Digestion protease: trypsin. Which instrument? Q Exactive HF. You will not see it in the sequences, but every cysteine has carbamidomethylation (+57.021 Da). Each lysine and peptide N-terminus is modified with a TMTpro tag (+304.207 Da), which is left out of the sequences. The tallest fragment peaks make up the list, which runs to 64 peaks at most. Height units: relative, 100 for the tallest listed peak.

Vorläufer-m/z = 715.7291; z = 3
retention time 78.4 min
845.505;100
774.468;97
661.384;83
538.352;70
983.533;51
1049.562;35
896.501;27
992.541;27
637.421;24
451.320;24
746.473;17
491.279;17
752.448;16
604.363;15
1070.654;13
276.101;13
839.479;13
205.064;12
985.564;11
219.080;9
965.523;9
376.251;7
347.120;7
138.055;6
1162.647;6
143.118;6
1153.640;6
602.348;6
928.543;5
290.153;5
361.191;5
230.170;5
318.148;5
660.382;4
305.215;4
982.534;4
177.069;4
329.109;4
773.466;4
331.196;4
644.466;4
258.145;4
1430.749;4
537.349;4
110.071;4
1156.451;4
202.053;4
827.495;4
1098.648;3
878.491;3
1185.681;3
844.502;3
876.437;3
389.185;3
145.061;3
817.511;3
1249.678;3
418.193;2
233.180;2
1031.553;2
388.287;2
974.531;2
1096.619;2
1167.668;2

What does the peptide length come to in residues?
Residue count: 16.

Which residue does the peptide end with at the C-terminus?
Lysine, i.e. K.

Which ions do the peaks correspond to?
145.06  internal-SG
177.07  internal-M[Oxidation]G-28
205.06  internal-M[Oxidation]G
219.08  internal-AM[Oxidation]
258.15  internal-GIS
276.10  internal-AM[Oxidation]G
305.22  whole tag
318.15  internal-M[Oxidation]GI
347.12  internal-SGSD
376.25  b(1)
389.19  internal-GIAM[Oxidation]
451.32  y(1)
491.28  b(2)
538.35  y(2)
604.36  b(3)
637.42  y(3)
661.38  b(4)
746.47  a(5)
752.45  y(4)
774.47  b(5)
817.51  a(6)
827.50  b(6)-18
839.48  y(5)
845.51  b(6)
878.49  y(6)-18
896.50  y(6)
928.54  b(7)-64
965.52  y(7)-18
974.53  b(7)-18
983.53  y(7)
985.56  b(8)-64
992.54  b(7)
1031.55  b(8)-18
1049.56  b(8)
1096.62  y(8)
1098.65  b(9)-64
1153.64  y(9)
1162.65  b(9)
1185.68  b(10)-64
1249.68  b(10)

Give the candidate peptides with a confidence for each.
ADIGIAM[Oxidation]GISGSDVSK (confidence 99%)